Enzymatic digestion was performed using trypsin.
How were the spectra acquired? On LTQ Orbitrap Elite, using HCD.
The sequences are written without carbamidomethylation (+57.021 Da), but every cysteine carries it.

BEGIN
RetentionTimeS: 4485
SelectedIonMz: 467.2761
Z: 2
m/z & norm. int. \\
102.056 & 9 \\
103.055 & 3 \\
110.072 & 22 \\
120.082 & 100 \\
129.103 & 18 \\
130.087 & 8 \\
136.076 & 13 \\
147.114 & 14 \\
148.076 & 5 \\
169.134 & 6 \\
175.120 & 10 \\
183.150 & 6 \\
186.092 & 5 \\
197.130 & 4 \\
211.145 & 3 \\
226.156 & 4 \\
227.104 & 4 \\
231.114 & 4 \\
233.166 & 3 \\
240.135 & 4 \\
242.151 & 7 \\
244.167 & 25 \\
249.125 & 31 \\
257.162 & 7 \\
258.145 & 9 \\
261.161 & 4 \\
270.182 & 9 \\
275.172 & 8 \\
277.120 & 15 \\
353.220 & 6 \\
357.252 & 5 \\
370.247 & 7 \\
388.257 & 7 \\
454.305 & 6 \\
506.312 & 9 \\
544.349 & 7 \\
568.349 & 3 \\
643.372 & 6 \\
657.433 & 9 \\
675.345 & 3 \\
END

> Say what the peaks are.
imm E 102.056
imm F 120.082
y1-H2O 129.103
y1-NH3 130.087
y1 147.114
int IQ 242.151
y4++ 244.167
a2 249.125
y2-H2O 257.162
y2-NH3 258.145
int LGV 270.182
y2 275.172
b2 277.120
y3-H2O 370.247
y3 388.257
y5 544.349
y6 657.433

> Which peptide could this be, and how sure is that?
FELGVIQK
Posterior probability: 0.99
Also possible: n/a

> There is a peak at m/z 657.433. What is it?
The ion observed at m/z 657.433 is y6. It represents the last 6 residues (LGVIQK), charge 1+.